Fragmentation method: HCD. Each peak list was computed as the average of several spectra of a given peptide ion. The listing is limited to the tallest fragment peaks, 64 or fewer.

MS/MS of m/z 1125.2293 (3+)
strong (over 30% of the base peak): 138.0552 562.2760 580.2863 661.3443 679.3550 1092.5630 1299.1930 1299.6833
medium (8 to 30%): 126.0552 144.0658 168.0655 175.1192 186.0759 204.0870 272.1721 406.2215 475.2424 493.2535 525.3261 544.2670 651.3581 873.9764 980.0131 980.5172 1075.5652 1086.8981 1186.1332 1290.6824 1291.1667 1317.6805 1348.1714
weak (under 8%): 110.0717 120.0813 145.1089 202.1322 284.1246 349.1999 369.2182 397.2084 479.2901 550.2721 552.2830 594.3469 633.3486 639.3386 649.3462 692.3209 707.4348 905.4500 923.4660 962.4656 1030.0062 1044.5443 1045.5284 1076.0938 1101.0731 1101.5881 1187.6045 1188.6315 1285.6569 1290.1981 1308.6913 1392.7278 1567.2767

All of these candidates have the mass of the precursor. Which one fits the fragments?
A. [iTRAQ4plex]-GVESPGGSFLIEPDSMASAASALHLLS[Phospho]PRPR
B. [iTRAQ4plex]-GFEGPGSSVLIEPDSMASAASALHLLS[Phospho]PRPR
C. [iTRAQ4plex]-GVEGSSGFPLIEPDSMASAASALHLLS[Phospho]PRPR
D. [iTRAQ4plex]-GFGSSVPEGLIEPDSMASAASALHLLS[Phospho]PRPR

Choose D, [iTRAQ4plex]-GFGSSVPEGLIEPDSMASAASALHLLS[Phospho]PRPR.

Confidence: high
Fragment matches: 110.0717 = immonium H; 120.0813 = immonium F; 145.1089 = intact tag; 175.1192 = y1; 202.1322 = b1; 272.1721 = y2; 284.1246 = PEG internal; 349.1999 = b2; 397.2084 = PEGL internal; 406.2215 = b3; 475.2424 = b4-18; 479.2901 = y8-98^2; 493.2535 = b4; 525.3261 = y4; 552.2830 = a5; 562.2760 = b5-18; 580.2863 = b5; 594.3469 = y5-98; 639.3386 = PEGLIE internal; 651.3581 = a6; 661.3443 = b6-18; 679.3550 = b6; 692.3209 = y5; 707.4348 = y6-98; 873.9764 = y17-98^2; 905.4500 = b8; 962.4656 = b9; 980.0131 = y19-98^2; 980.5172 = y19-98^2 isotope; 1044.5443 = y20-98^2; 1075.5652 = b10; 1092.5630 = parent-98^3; 1101.0731 = y21-98^2; 1101.5881 = y21-98^2 isotope; 1186.1332 = y23-98^2; 1188.6315 = b11; 1308.6913 = y11-18; 1317.6805 = b12; 1348.1714 = y25^2